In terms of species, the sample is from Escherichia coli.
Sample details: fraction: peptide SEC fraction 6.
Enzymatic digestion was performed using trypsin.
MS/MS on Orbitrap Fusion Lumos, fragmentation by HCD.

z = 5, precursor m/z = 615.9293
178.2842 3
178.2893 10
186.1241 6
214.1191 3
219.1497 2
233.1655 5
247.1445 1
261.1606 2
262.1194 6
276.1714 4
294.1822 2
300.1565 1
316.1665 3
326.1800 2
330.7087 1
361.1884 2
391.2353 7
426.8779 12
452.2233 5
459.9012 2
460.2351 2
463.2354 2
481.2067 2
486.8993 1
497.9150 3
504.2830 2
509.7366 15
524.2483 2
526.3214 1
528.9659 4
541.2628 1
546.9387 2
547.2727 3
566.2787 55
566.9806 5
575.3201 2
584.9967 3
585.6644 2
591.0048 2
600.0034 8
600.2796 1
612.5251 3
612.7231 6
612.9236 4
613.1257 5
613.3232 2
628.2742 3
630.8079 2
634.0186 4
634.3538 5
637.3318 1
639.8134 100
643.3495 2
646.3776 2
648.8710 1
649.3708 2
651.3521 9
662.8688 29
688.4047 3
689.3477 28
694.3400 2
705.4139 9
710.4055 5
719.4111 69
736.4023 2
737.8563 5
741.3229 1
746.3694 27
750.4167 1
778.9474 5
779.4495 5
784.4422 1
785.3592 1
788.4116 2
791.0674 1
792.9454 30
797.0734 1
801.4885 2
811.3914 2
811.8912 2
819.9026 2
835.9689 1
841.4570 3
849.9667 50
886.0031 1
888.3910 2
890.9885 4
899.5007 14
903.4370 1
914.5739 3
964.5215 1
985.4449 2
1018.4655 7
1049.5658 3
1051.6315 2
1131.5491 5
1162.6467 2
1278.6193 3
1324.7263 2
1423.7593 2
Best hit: FKLDALLIHSGELFNVFLDDHPYPFK
Match confidence: 99%
Mass error: +6.3 ppm; Intensity explained: 85%; Cleavages seen: 19 of 25; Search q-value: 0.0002; Source protein: Xaa-Pro dipeptidase (pepQ, Q8X8I1); Position in protein: 26-51; Species: Escherichia coli
Peaks accounted for: b3-H2O²⁺ at 186.1241, internal NV at 214.1191, internal VF-CO at 219.1497, internal LF-CO at 233.1655, internal VF at 247.1445, internal LF at 261.1606, internal FN at 262.1194, b2 at 276.1714, y2 at 294.1822, internal LDA at 300.1565, y5²⁺ at 326.1800, internal FNV at 361.1884, y3 at 391.2353, y10³⁺ at 426.8779, y7²⁺ at 452.2233, y11³⁺ at 459.9012, y11³⁺+i at 460.2351, internal LDDH at 481.2067, y12³⁺ at 497.9150, b4 at 504.2830, y8²⁺ at 509.7366, b9²⁺ at 526.3214, b14³⁺ at 528.9659, y13³⁺ at 546.9387, y13³⁺+i at 547.2727, y9²⁺ at 566.2787, b15³⁺ at 566.9806, b5 at 575.3201, b16³⁺ at 600.0034, parent-NH3⁵⁺ at 612.5251, parent-NH3⁵⁺+i at 612.7231, parent-NH3⁵⁺+2i at 612.9236, parent-NH3⁵⁺+3i at 613.1257, y10-H2O²⁺ at 630.8079, y10²⁺ at 639.8134, y5 at 651.3521, b12²⁺ at 662.8688, b6 at 688.4047, y11²⁺ at 689.3477, b13-H2O²⁺ at 710.4055, b13²⁺ at 719.4111, y12-NH3²⁺ at 737.8563, y12²⁺ at 746.3694, y6 at 788.4116, b14²⁺ at 792.9454, b7 at 801.4885, y13-NH3²⁺ at 811.3914, y13-NH3²⁺+i at 811.8912, y13²⁺ at 819.9026, b15²⁺ at 849.9667, b16-NH3²⁺ at 890.9885, b16²⁺ at 899.5007, y7 at 903.4370, b8 at 914.5739, b17-NH3²⁺ at 964.5215, y8 at 1018.4655, b9 at 1051.6315, y9 at 1131.5491, y10 at 1278.6193, b12 at 1324.7263